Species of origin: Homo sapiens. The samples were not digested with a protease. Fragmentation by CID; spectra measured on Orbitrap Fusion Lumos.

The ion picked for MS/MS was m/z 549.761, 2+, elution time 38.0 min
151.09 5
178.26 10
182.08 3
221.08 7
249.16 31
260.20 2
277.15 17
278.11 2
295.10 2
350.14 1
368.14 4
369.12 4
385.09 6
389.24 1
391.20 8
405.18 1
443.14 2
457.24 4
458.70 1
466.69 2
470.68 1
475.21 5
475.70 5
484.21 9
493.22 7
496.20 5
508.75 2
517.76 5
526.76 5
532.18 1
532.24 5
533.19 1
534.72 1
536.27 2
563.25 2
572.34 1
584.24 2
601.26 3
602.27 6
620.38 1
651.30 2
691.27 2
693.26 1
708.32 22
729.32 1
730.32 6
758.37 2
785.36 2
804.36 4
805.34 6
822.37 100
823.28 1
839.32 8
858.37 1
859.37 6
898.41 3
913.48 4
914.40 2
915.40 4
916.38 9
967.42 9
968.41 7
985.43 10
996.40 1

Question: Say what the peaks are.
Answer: 249.16 a2, 260.20 y2, 277.15 b2, 278.11 int(YN), 389.24 y3, 391.20 b3, 405.18 int(M[Oxidation]EK), 475.21 b8-H2O^2+, 475.70 b8-NH3^2+, 484.21 b8^2+, 493.22 y8^2+, 517.76 precursor-CH4SO^2+, 536.27 y4, 563.25 b5, 651.30 y5, 708.32 y6, 758.37 y7-CH4SO, 804.36 y7-H2O, 805.34 y7-NH3, 822.37 y7, 839.32 b7, 967.42 b8, 968.41 y8-NH3, 985.43 y8

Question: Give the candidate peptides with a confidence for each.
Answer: IYNGDM[Oxidation]EKI (firm, 99%)
Looks chimeric with: QPM[Oxidation]EVQEGY (2+), giving 182.08 y1, 368.14 y3, 496.20 y4, 601.26 b5, 729.32 b6, 858.37 b7